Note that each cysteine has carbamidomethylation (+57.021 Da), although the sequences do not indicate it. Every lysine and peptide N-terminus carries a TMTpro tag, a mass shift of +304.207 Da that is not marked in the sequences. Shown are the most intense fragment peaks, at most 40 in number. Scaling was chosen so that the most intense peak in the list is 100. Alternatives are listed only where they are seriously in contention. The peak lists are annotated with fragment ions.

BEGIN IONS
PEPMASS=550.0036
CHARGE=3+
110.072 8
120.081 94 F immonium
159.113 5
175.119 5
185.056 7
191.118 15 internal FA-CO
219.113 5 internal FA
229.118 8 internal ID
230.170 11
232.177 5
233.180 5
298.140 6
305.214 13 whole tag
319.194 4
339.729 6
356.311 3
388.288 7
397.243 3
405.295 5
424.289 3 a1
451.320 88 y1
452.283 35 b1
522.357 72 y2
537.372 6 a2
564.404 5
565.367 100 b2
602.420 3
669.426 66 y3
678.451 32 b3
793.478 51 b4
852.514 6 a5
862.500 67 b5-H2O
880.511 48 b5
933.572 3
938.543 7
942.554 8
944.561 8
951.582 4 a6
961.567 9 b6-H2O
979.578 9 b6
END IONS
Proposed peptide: FLIDSVFAK
Est. probability: 99%
Lower-ranked matches: none in contention
PTMs: only the fixed ones
Elemental formula: C67[13C]14H128N12[15N]4O19
Monoisotopic mass: 1646.9893 Da
Precursor error: -0.2 ppm
Explained intensity: 86%
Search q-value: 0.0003
Protein's organism: Python bivittatus
Measured neutral mass: 1646.989 Da

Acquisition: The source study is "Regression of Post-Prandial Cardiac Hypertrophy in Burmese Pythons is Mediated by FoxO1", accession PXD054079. Sample from Python bivittatus. Conditions of this sample: material: heart ventricle tissue; mixed: pooled feeding timepoints (TMT multiplex). Proteins were digested with trypsin. Measured on Q Exactive HF-X. Fragment m/z values are singly charged equivalents where a charge could be assigned, and as recorded otherwise.